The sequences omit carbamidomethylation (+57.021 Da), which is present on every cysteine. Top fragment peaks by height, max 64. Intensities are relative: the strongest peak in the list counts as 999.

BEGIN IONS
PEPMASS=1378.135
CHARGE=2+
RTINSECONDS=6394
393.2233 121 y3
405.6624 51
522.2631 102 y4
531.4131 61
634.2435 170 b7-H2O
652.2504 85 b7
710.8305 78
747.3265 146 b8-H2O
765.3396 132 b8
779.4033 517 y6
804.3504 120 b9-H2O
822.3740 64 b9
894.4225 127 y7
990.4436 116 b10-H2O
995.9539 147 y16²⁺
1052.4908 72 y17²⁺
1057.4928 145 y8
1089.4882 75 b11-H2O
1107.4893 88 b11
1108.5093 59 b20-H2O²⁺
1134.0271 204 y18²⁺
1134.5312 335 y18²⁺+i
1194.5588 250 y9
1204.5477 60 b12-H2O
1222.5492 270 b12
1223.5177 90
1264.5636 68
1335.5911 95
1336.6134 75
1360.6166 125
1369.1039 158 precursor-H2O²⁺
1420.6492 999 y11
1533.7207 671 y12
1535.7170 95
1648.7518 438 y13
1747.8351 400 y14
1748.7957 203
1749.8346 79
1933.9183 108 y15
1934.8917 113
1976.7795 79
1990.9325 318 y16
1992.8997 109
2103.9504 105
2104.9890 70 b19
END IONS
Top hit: TGAGSDYLGWVDLPEHYDKEEFAR
Estimated confidence: very strong
Modifications: none
Theoretical neutral mass: 2754.2562 Da
Matched intensity: 82%
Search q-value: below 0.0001
Taxon: Bacillus atrophaeus
Order not shown by the fragments: T1-D6, P14-E15, F22-R24

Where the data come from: The sample was taken from Bacillus atrophaeus ATCC 9372. Conditions of this sample: strain: ATCC 9372; material: spores; extract: SDS-PAGE single band, trypsin digest. The digesting enzyme was trypsin. MS instrument: Q Exactive HF.